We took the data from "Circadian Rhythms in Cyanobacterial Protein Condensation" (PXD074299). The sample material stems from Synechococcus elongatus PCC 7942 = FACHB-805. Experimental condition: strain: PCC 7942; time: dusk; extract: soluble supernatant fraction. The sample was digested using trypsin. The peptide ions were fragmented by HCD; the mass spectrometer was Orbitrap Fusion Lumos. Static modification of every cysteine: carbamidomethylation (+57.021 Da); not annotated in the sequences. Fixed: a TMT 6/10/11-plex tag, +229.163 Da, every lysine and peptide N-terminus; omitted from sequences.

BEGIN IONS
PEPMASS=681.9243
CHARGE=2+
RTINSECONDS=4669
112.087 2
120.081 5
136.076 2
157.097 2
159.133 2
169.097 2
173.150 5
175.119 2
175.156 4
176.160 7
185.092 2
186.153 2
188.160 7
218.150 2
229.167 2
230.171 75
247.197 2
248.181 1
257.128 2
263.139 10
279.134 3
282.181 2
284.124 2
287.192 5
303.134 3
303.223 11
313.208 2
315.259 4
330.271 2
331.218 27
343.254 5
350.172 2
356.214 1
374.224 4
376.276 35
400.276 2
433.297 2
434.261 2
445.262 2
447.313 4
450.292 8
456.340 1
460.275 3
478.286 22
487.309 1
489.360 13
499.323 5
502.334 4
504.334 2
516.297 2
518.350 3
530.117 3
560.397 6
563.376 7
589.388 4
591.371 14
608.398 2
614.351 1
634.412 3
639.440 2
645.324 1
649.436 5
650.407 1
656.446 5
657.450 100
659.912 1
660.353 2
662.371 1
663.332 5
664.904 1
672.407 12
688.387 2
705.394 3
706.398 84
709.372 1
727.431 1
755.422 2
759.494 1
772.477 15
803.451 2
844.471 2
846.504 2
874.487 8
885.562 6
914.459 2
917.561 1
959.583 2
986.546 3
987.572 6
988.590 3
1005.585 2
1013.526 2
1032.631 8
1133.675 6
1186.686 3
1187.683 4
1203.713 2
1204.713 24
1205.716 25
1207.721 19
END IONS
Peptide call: TFLDPALK (confidence 99%)
Theoretical neutral mass: 1361.8324 Da | Bonds covered: 7 of 7 | Residues the ladder does not order: none
Fragment matches:
120.081,imm. F
169.097,internal-PA
230.171,intact tag
282.181,internal-PAL
284.124,internal-DPA
303.223,a1
331.218,b1
376.276,y1
450.292,a2
460.275,b2-H2O
478.286,b2
489.360,y2
560.397,y3
563.376,a3
591.371,b3
639.440,y4-H2O
657.450,y4
688.387,b4-H2O
706.398,b4
772.477,y5
803.451,b5
846.504,a6
874.487,b6
885.562,y6
959.583,a7
987.572,b7
988.590,b7 M+1
1032.631,y7